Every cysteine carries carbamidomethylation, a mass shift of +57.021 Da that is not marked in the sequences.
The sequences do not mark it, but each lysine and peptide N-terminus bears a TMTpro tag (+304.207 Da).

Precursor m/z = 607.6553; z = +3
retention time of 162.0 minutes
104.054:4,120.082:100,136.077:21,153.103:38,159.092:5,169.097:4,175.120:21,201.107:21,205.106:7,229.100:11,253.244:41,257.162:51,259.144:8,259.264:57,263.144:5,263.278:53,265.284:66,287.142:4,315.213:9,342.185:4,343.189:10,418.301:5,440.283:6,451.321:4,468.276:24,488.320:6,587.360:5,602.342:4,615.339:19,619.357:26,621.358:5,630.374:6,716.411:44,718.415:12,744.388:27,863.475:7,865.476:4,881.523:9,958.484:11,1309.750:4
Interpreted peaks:
175.12 → y1
488.32 → y4
619.36 → y5
716.41 → y6
863.48 → y7
468.28 → b1
615.34 → b2
744.39 → b3
958.48 → b5
259.14 → y2-NH3
440.28 → a1
201.11 → internal PM-CO
229.10 → internal PM
342.19 → internal PMI
104.05 → imm. M
120.08 → imm. F
136.08 → imm. Y
Hits:
1. YFEVDFPMIVTR	confident, 99%
Modified residues: only the fixed ones
Elemental formula: C80[13C]7H130N16[15N]2O22S
Calculated mass: 1819.9503 Da
Backbone bonds with an ion: 8 of 11
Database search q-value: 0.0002

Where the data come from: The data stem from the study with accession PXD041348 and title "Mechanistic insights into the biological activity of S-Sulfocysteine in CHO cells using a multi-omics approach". In terms of species, the sample is from Cricetulus griseus. Sample conditions: run type: fraction series; strain: CHO-K1 GS; material: cells; extract: tryptic peptides, high pH reversed-phase fraction; fraction: fraction 3. Digestion: trypsin. Instrument used: timsTOF Pro.